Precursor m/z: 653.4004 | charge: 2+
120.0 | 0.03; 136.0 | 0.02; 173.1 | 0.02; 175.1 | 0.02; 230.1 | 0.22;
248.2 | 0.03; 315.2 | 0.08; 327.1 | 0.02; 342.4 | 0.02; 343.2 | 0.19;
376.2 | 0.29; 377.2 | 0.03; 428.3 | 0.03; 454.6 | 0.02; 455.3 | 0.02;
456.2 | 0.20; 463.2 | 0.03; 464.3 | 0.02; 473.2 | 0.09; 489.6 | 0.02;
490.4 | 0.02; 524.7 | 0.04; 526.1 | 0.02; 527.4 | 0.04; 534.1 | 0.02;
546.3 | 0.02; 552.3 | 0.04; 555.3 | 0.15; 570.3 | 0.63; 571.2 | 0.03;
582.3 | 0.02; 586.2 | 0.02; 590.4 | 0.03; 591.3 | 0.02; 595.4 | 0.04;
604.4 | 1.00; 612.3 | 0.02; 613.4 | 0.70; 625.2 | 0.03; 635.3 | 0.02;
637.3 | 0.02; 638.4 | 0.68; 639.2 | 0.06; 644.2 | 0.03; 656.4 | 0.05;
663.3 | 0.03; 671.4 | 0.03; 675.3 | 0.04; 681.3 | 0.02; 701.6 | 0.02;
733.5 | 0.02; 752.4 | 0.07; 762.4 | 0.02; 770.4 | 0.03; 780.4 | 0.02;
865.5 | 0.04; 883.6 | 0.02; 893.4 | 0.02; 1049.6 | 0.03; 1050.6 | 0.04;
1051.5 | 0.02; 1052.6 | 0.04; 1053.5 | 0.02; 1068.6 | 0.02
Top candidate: [TMT6plex]-LLVT[Phospho]PPK[TMT6plex] (99%)
Chemical formula: C53[13C]8H107N10[15N]2O16P
Calculated mass: 1304.7875 Da
Precursor mass error: -0.9 ppm
Intensity explained: 65%
Bond coverage: 6 of 6
Protein: Alanine--glyoxylate aminotransferase (AGXT, P21549)
Taxon: Homo sapiens
Precursor neutral mass: 1304.786 Da
Order taken from the database: none
Identified fragments:
| m/z | ion |
|---|---|
| 315.2 | a1 |
| 327.1 | y4-H3PO4++ |
| 343.2 | b1 |
| 376.2 | y1 |
| 377.2 | y1 13C |
| 428.3 | a2 |
| 456.2 | b2 |
| 473.2 | y2 |
| 527.4 | a3 |
| 552.3 | y3-H2O |
| 555.3 | b3 |
| 570.3 | y3 |
| 571.2 | y3 13C |
| 604.4 | parent-H3PO4++ |
| 638.4 | b4-H3PO4 |
| 639.2 | b4-H3PO4 13C |
| 752.4 | y5-H3PO4 |
| 865.5 | y6-H3PO4 |

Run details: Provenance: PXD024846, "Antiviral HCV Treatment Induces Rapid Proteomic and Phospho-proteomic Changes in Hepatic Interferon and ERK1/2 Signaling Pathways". Derived from Homo sapiens. The study asks how the liver proteome and phosphoproteome change when chronic hepatitis C is treated with direct-acting antivirals. Paired liver biopsies from 8 patients, taken before and immediately after treatment, were TMT-labelled and analysed for global proteins and phosphopeptides. Lysates reduced, alkylated, methanol/chloroform precipitated, LysC/trypsin digested, TMT10plex labelled, pooled; Fe-NTA phosphopeptide enrichment; nanoLC C18 Orbitrap, SPS-MS3 (HCD) and a second HCD-MS2 ion-trap analysis. For these measurements the instrument was Orbitrap Fusion. Expect fragment mass errors of up to 0.5 m/z.